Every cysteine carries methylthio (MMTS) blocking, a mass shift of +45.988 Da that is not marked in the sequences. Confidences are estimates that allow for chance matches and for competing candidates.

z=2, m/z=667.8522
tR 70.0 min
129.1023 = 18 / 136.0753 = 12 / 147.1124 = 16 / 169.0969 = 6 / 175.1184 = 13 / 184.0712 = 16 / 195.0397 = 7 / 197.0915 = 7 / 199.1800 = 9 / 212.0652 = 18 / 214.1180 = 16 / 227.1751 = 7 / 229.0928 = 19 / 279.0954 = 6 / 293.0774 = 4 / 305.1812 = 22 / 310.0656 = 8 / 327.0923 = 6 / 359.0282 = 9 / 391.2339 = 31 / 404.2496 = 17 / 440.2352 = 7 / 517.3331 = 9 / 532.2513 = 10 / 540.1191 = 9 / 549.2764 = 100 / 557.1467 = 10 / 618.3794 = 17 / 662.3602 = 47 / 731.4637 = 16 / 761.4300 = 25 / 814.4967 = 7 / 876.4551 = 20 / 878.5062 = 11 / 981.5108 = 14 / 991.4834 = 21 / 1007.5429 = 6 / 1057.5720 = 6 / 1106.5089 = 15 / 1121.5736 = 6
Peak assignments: 129.1023 is y1-H2O, 147.1124 is y1, 197.0915 is b2-NH3, 214.1180 is b2, 305.1812 is y3, 404.2496 is y4, 517.3331 is y5, 618.3794 is y6, 731.4637 is y7, 814.4967 is y8-CH4SO, 878.5062 is y8, 1007.5429 is y9, 1121.5736 is y10
Candidate: VNNEM[Oxidation]LTIVSAK
Match probability: 0.99
Molecular formula: C56H99N15O20S; Theoretical neutral mass: 1333.6912 Da; Precursor mass error: -1.0 ppm; Explained intensity: 27%; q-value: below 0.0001; Source protein: Ribosome maturation protein SDO1 (SDO1, Q07953); Position in protein: 107-118; Neutral mass: 1333.690 Da

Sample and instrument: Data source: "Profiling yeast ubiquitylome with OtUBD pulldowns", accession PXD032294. Taxonomy: Saccharomyces cerevisiae. Sample details: material: whole cell lysate, affinity pulldown eluate; medium: YPD; time: mid-exponential phase. Digestion enzyme: trypsin. The instrument was Q Exactive.